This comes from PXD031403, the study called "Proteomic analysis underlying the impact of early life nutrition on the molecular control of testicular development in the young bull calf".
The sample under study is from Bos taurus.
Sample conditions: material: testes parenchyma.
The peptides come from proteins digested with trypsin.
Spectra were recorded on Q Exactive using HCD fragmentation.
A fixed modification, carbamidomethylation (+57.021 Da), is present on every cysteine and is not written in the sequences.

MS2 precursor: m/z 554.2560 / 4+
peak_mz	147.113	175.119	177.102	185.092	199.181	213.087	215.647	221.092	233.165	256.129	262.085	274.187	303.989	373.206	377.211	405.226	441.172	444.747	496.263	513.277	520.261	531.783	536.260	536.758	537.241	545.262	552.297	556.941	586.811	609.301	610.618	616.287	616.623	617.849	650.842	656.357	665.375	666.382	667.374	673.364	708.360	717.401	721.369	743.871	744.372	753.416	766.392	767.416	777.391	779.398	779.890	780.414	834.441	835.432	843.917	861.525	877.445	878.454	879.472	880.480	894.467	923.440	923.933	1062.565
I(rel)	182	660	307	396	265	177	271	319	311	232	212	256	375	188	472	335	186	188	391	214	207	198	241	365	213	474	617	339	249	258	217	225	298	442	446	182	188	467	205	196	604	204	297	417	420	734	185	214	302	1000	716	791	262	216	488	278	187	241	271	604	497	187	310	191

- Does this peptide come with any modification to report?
  No.

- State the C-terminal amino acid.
  The residue is arginine (R).

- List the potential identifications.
  1. YGFCEAADQFHTLDEVRR	secure, 99%

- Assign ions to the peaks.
  175.12: y(1)
215.65: y(3)^2
444.75: y(7)^2
513.28: y(8)^2
586.81: y(9)^2
650.84: y(10)^2
708.36: y(11)^2
743.87: y(12)^2
779.40: y(13)^2
843.92: y(14)^2
923.93: y(15)^2
616.29: y(15)^3
221.09: b(2)
616.62: y(15)^3 iso1
744.37: y(12)^2 iso1
Probably mixed in: DPNNLFMVR/2 at m/z 553.28, with b(2) 213.09, y(2) 274.19, y(3) 405.23, b(4) 441.17, y(4) 552.30, y(5) 665.38